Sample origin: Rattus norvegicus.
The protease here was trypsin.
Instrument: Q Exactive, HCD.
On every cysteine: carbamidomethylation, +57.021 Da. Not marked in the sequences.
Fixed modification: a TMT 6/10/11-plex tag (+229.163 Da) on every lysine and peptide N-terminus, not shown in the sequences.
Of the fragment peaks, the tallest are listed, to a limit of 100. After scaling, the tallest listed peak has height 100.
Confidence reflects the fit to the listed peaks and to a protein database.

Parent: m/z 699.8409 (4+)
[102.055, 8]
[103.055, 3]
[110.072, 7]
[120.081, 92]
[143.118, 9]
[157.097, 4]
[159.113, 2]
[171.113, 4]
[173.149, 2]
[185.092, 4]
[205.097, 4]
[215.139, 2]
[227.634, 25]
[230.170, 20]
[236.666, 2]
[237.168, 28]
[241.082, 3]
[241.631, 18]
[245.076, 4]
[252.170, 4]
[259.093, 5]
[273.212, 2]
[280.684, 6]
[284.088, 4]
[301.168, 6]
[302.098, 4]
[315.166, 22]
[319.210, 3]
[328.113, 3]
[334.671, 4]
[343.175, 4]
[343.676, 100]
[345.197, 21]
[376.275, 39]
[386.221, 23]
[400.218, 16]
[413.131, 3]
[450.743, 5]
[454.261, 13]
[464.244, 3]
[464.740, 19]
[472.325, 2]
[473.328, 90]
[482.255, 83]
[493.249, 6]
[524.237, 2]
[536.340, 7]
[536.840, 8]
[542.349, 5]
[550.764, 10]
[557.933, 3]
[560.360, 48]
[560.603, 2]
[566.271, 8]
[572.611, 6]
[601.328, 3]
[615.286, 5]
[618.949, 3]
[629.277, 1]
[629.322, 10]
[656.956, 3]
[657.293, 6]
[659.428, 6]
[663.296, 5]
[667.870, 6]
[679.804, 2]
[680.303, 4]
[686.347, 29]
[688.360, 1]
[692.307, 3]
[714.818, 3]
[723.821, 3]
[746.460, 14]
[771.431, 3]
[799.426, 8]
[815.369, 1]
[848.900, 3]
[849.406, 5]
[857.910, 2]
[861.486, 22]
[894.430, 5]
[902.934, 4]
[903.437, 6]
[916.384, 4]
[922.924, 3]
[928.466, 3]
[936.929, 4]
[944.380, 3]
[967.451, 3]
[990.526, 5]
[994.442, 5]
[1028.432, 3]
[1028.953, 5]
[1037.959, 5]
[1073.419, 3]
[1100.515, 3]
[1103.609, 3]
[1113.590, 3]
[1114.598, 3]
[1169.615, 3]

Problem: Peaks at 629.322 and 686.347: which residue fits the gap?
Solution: A residue mass of 57.021, that of glycine (G), matches the observed gap of 57.025.

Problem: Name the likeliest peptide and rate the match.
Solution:
1. DHFGLEGDEESTM(ox)LEDSVSPK	99%

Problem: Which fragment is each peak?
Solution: 343.676 [b4++], 120.081 [imm(F)], 473.328 [y2], 482.255 [b2], 560.360 [y3], 376.275 [y1], 686.347 [b4], 237.168 [y2++], 315.166 [b3++], 861.486 [y6], 345.197 [b1], 230.170 [cleaved tag], 464.740 [b6++], 241.631 [b2++], 400.218 [b5++], 746.460 [y5], 454.261 [a2], 629.322 [b3], 550.764 [b8++], 143.118 [internal GL-CO], 102.055 [imm(E)], 799.426 [b5], 110.072 [imm(H)], 659.428 [y4], 493.249 [b7++], 280.684 [y3++], 990.526 [y7], 542.349 [y3-H2O], 615.286 [b9++], 259.093 [internal EE], 185.092 [internal SP], 302.098 [internal EGD], 245.076 [internal DE], 284.088 [internal EGD-H2O], 171.113 [internal GL], 334.671 [b4-H2O++], 205.097 [internal FG], 680.303 [b10++ iso1], 157.097 [internal SP-CO], 1100.515 [b8], 601.328 [a3], 771.431 [a5], 464.244 [b2-H2O], 1103.609 [y8], 241.082 [internal EE-H2O], 928.466 [b6], 679.804 [b10++]

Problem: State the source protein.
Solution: Talin 1 (Tln1, G3V852), residues 456 to 476.

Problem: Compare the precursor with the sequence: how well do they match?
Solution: Using the theoretical m/z of 699.8376, one obtains an error of +4.7 ppm.

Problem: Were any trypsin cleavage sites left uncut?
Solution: No.